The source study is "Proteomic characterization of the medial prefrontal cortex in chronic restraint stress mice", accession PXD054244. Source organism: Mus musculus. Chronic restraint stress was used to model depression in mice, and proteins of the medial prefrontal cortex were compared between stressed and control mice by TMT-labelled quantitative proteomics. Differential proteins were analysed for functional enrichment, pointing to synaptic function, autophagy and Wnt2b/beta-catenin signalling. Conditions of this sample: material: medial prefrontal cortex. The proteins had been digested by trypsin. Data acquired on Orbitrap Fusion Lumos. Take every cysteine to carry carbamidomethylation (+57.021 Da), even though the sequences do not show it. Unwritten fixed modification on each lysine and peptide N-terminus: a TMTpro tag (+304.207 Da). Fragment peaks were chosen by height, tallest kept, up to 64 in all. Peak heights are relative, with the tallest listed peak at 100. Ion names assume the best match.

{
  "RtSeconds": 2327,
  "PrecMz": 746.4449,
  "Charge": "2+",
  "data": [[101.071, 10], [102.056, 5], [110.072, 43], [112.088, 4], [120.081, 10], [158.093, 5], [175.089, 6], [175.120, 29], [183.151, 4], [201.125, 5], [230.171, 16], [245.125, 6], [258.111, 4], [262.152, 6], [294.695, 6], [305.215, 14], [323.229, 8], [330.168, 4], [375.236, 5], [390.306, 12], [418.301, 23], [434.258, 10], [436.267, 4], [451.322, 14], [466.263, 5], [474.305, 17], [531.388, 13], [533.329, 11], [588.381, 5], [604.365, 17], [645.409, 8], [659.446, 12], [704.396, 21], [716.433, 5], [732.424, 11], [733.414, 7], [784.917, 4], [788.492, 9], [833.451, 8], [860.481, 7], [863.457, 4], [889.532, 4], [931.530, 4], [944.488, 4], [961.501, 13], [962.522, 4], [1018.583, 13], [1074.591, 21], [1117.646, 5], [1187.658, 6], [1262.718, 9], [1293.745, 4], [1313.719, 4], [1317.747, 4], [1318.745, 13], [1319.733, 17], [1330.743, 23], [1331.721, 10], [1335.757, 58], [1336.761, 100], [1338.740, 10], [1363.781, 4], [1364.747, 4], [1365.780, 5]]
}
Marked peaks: 175.120 y1; 262.152 y2; 375.236 y3; 474.305 y4; 704.396 y6; 833.451 y7; 961.501 y8; 1074.591 y9; 418.301 b1; 531.388 b2; 659.446 b3; 788.492 b4; 889.532 b5; 1018.583 b6; 1117.646 b7; 1317.747 b9; 158.093 y1-NH3; 245.125 y2-NH3; 390.306 a1; 330.168 internal TEV; 101.071 immonium Q; 102.056 immonium E; 112.088 immonium R-NH3; 305.215 cleaved tag
Best candidate: LIQETEVISR
Conf.: 99%
Modifications: only the fixed ones
Molecular formula: C59[13C]7H115N15[15N]2O21
Theoretical neutral mass: 1490.8629 Da
Error: +8.3 ppm
Share of listed intensity explained: 35%
Cleavages seen: 9 of 9
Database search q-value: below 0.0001
Precursor neutral mass: 1490.875 Da
Residues the ladder does not order: none